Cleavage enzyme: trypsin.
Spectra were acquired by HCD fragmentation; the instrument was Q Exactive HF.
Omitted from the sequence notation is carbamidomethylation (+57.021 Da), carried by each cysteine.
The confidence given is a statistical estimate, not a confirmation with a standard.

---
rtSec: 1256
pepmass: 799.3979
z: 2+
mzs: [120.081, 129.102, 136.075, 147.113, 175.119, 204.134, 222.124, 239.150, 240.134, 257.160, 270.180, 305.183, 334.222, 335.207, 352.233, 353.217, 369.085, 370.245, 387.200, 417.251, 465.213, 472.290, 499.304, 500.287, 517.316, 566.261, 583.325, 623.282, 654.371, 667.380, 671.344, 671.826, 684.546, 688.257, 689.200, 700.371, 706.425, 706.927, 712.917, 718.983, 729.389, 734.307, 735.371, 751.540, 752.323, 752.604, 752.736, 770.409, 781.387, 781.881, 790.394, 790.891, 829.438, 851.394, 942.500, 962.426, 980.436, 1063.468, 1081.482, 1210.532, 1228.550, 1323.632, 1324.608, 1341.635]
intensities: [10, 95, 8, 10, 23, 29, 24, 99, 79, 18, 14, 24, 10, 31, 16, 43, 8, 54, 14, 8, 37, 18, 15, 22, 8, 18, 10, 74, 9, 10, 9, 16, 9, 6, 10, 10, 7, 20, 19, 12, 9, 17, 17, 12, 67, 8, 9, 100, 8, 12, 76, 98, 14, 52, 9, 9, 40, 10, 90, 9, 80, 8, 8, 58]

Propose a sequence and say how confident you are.
QKLFTEVEGTCTGK
Match confidence: 99%

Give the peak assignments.
m/z 120.081: immonium F
m/z 129.102: y1-H2O
m/z 147.113: y1
m/z 204.134: y2
m/z 239.150: b2-H2O
m/z 240.134: b2-NH3
m/z 257.160: b2
m/z 305.183: y3
m/z 352.233: b3-H2O
m/z 353.217: b3-NH3
m/z 370.245: b3
m/z 465.213: y4
m/z 499.304: b4-H2O
m/z 500.287: b4-NH3
m/z 517.316: b4
m/z 566.261: y5
m/z 623.282: y6
m/z 729.389: b6-H2O
m/z 734.307: y7-H2O
m/z 735.371: y13++
m/z 752.323: y7
m/z 790.394: precursor-H2O++
m/z 790.891: precursor-NH3++
m/z 829.438: b7-NH3
m/z 851.394: y8
m/z 962.426: y9-H2O
m/z 980.436: y9
m/z 1063.468: y10-H2O
m/z 1081.482: y10
m/z 1210.532: y11-H2O
m/z 1228.550: y11
m/z 1323.632: y12-H2O
m/z 1324.608: y12-NH3
m/z 1341.635: y12

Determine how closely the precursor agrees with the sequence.
Since the calculated m/z is 799.3982, the error works out to -0.3 ppm.

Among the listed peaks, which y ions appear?
y1, y2, y3, y4, y5, y6, y7, y8, y9, y10, y11, y12 and y13.